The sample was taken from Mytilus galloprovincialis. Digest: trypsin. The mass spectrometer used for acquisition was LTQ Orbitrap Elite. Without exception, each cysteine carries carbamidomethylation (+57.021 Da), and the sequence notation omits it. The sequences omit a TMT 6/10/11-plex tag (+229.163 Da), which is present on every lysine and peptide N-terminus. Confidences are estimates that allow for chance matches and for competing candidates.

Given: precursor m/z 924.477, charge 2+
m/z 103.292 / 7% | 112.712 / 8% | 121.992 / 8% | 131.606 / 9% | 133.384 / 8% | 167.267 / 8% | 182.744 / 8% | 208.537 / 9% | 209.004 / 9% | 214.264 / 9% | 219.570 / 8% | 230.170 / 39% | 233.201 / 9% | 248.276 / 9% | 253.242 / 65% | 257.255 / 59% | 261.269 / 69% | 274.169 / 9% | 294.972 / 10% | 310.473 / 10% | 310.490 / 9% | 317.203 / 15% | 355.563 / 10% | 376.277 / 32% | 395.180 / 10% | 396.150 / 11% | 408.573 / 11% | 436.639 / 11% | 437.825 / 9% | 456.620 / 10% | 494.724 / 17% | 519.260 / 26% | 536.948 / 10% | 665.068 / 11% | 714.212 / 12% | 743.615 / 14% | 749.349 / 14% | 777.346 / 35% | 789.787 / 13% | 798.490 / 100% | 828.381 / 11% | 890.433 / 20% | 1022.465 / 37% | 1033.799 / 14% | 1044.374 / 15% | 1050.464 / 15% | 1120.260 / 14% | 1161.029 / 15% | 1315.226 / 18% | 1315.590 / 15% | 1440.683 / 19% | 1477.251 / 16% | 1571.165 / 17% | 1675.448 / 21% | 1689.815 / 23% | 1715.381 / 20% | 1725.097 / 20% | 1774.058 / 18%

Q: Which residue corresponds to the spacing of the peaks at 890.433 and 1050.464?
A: Taking the difference yields 160.031, in agreement with cysteine (C) with carbamidomethylation, residue mass 160.031.

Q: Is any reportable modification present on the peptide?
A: No, none to report.

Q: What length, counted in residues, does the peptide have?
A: Number of residues: 12.

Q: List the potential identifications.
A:
1) SSDEELCPPLDK	very high

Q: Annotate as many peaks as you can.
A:
y5 798.490
cleaved tag 230.170
a7 1022.465
b5 777.346
y1 376.277
b3 519.260
b6 890.433
b7 1050.464
b1 317.203
a5 749.349